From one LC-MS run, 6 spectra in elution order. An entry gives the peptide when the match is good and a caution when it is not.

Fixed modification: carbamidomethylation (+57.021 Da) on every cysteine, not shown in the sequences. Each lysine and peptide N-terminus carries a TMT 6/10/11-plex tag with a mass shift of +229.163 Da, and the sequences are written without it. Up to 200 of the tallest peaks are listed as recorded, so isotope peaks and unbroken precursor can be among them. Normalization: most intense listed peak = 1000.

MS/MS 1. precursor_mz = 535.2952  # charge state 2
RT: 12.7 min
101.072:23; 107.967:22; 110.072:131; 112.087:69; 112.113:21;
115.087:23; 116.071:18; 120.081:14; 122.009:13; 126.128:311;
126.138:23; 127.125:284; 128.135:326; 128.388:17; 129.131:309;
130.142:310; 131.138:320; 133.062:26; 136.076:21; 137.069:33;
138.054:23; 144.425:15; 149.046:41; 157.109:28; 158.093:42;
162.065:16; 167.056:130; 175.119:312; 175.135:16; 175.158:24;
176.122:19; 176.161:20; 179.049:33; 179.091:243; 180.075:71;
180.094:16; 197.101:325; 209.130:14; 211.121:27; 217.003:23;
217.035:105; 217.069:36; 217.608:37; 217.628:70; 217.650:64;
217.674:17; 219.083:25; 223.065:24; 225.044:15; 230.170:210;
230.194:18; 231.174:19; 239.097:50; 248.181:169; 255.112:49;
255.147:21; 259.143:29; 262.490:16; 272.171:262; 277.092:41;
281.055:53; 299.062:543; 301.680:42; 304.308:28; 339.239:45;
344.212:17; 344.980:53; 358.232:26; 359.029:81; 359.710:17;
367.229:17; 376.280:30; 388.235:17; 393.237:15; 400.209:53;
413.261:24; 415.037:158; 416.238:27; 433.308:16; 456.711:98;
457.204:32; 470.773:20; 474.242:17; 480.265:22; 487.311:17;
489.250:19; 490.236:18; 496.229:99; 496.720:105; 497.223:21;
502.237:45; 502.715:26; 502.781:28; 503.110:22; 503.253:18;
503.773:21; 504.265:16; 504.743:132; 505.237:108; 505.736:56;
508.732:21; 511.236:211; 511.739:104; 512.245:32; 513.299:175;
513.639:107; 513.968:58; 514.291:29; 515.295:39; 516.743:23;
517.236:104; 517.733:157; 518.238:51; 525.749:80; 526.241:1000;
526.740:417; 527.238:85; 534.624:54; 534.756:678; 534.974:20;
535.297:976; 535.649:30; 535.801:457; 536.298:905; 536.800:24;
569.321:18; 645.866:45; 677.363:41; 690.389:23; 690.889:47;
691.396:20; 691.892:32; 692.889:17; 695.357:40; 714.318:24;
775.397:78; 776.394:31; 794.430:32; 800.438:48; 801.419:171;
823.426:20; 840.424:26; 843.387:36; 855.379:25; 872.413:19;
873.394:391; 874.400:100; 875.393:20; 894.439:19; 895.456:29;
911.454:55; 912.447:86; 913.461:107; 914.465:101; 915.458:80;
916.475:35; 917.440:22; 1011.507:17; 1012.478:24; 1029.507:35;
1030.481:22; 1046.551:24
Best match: YSQSVTR
ID confidence: favoured
Fragment matches:
  535.297 p²⁺
  535.801 p²⁺ M+1
  128.135 reporter ion
  131.138 reporter ion
  175.119 y1
  126.128 reporter ion
  130.142 reporter ion
  129.131 reporter ion
  127.125 reporter ion
  230.170 tag ion
  112.087 immonium R-NH3
  158.093 y1-NH3
  677.363 y6
  695.357 b4
  794.430 b5
  895.456 b6
  259.143 y2-NH3
  157.109 y1-H2O
  101.072 immonium Q
  480.265 b2
  136.076 immonium Y
  176.122 y1 M+1
  231.174 tag ion M+1
  393.237 b1

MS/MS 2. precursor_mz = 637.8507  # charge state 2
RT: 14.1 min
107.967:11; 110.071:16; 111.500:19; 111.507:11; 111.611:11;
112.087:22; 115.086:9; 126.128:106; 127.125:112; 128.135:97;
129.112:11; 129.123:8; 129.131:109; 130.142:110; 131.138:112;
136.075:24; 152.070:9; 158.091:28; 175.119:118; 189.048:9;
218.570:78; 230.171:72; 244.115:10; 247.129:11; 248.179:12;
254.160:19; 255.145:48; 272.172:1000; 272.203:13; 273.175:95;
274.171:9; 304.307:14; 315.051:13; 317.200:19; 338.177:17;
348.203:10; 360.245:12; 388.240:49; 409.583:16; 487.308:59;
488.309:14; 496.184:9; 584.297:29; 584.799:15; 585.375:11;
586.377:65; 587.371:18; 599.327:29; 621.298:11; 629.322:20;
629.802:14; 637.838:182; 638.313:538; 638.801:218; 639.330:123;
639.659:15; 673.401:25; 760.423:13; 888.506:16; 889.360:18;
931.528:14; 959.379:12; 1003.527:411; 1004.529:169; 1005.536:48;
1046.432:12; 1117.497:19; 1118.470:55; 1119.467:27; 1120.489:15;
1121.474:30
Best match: GTVVSSQDPR
ID confidence: probable
Calculated monoisotopic mass: 1273.6829 Da
Precursor mass error: +3.1 ppm
Order not shown by the fragments: G1-T2, S5-Q7
Fragment matches:
  272.172 y2
  1003.527 b8
  1004.529 b8 M+1
  175.119 y1
  127.125 reporter ion
  131.138 reporter ion
  130.142 reporter ion
  129.131 reporter ion
  126.128 reporter ion
  128.135 reporter ion
  273.175 y2 M+1
  230.171 tag ion
  586.377 b4
  487.308 b3
  388.240 b2
  255.145 y2-NH3
  1005.536 b8 M+2
  158.091 y1-NH3
  112.087 immonium R-NH3
  254.160 y2-H2O
  888.506 b7
  488.309 b3 M+1
  360.245 a2
  129.112 immonium R

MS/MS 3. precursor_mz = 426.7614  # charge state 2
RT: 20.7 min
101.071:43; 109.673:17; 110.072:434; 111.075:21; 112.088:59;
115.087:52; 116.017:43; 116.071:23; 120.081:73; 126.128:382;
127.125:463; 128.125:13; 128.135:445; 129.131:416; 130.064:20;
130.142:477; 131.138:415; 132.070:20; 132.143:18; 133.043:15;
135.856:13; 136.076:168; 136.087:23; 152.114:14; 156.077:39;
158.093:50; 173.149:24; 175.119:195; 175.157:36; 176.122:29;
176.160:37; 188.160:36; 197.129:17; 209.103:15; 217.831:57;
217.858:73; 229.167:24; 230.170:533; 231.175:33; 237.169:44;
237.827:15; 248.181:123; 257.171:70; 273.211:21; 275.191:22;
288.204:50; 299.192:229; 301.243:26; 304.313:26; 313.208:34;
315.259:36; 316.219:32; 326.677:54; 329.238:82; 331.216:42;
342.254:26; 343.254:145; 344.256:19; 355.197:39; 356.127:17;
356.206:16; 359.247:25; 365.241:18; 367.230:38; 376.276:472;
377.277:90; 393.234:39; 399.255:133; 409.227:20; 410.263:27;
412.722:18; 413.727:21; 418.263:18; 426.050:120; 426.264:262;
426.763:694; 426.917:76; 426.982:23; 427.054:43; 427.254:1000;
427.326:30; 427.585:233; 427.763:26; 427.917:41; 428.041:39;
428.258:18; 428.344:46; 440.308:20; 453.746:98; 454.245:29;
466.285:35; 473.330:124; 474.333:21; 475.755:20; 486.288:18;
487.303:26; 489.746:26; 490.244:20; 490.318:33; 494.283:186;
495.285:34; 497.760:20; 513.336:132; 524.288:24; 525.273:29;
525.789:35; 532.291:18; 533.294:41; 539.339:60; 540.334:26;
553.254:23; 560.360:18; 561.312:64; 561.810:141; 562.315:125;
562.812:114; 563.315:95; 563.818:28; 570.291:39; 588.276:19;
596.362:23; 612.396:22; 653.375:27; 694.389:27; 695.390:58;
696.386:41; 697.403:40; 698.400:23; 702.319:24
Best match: not identified

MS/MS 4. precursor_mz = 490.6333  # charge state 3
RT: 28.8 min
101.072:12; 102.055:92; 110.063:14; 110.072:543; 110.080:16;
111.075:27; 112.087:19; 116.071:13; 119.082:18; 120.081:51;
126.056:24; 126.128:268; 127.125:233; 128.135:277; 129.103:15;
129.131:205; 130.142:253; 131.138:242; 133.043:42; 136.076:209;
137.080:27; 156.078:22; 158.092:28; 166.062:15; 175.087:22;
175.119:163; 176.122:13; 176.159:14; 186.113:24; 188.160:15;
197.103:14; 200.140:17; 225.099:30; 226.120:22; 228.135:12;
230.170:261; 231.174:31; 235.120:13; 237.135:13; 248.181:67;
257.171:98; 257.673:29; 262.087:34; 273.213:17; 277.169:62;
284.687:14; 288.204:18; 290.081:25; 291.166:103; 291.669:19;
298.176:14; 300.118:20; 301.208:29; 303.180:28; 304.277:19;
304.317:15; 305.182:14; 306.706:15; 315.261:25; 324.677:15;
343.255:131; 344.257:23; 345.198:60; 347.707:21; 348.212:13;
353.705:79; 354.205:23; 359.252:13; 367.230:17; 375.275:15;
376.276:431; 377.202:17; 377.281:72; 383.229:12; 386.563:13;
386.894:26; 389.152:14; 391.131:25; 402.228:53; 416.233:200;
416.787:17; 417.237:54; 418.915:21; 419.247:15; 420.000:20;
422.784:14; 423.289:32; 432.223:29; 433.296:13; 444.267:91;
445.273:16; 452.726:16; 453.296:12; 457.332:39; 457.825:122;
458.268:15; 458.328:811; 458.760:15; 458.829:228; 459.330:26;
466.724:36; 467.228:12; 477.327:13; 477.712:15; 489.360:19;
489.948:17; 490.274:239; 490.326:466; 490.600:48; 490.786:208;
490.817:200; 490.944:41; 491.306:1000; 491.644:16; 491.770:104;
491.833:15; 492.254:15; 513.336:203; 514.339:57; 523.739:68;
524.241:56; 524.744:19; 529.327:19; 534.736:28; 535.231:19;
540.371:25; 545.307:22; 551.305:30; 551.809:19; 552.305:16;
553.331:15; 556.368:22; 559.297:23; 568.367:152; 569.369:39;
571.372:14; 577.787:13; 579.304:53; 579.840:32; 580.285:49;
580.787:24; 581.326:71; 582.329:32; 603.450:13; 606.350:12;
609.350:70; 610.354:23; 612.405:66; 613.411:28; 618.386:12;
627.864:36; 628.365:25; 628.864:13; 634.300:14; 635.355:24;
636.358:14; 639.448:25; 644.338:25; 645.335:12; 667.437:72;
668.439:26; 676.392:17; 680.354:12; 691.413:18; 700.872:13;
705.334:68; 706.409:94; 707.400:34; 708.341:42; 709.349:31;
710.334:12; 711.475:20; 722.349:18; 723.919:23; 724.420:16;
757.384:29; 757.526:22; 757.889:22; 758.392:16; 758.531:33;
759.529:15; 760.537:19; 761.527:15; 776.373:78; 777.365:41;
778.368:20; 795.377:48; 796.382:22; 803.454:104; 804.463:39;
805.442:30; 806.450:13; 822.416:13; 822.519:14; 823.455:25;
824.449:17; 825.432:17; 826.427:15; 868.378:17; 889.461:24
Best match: IPQVPPPTHVR
ID confidence: favoured
Fragment matches:
  110.072 immonium H
  128.135 reporter ion
  126.128 reporter ion
  230.170 tag ion
  130.142 reporter ion
  131.138 reporter ion
  127.125 reporter ion
  129.131 reporter ion
  175.119 y1
  568.367 b3
  343.255 b1
  803.454 y7
  706.409 y6
  353.705 y6²⁺
  667.437 b4
  609.350 y5
  402.228 y7²⁺
  804.463 y7 M+1
  569.369 b3 M+1
  231.174 tag ion M+1
  158.092 y1-NH3
  111.075 immonium H M+1
  668.439 b4 M+1
  315.261 a1
  540.371 a3
  344.257 b1 M+1
  610.354 y5 M+1
  354.205 y6²⁺ M+1
  112.087 immonium R-NH3
  305.182 y5²⁺
  176.122 y1 M+1
  101.072 immonium Q

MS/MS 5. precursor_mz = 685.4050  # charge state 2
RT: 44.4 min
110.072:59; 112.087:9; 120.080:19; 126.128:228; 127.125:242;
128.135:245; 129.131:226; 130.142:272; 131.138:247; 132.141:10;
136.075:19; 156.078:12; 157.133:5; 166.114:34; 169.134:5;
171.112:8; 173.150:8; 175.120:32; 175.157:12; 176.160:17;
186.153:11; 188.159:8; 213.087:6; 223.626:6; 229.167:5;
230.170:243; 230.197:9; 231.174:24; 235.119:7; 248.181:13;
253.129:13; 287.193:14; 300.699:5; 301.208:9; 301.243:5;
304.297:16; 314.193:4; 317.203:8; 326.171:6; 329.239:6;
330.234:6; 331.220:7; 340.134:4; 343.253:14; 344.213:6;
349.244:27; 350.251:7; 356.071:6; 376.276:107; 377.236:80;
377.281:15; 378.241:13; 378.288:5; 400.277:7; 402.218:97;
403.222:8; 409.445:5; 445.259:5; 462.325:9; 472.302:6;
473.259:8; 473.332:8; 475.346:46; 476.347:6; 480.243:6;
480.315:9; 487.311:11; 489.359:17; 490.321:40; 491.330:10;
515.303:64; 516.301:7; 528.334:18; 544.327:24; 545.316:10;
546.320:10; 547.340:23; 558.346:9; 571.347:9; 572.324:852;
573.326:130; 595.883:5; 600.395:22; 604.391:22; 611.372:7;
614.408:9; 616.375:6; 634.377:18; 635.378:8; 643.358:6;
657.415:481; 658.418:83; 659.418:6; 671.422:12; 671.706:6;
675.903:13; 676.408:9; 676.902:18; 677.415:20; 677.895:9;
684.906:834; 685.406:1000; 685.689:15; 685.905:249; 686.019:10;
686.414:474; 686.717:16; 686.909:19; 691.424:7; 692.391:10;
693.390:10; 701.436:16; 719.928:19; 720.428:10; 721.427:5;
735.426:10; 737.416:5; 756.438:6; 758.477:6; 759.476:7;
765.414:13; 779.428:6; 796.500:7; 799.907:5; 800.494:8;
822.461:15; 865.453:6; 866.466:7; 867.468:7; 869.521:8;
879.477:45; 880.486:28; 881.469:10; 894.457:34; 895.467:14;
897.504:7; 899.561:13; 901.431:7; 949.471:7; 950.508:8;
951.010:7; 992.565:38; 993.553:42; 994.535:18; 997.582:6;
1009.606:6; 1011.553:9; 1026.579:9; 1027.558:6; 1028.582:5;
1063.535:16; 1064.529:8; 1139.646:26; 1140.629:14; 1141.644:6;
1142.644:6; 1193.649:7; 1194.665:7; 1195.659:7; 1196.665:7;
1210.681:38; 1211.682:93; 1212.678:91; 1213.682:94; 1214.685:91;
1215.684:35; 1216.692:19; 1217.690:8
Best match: unidentified

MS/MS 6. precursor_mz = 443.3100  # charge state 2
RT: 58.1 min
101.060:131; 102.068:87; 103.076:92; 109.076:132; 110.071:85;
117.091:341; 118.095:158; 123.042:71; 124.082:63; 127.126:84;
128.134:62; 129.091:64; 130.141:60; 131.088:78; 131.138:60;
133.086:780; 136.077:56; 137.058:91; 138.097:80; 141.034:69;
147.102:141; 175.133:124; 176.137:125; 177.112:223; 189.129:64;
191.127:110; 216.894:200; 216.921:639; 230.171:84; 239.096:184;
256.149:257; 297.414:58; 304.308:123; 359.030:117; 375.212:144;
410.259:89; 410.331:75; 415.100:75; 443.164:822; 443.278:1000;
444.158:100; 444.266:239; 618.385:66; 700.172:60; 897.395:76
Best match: not identified

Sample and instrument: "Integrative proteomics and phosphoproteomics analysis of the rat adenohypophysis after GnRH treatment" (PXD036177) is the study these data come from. Biological source: Rattus norvegicus. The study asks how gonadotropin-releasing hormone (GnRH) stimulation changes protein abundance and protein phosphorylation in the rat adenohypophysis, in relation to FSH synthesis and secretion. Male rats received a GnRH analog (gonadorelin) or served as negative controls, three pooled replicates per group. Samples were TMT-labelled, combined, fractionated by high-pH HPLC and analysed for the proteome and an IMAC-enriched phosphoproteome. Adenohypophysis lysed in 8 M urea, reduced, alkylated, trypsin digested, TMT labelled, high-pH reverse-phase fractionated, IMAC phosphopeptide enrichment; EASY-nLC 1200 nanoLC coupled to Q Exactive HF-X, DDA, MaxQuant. Recorded for this sample: material: adenohypophysis; multiplexed conditions: negative control and GnRH (gonadorelin) treated. Protein digestion was performed with trypsin. How were the ions fragmented? By HCD.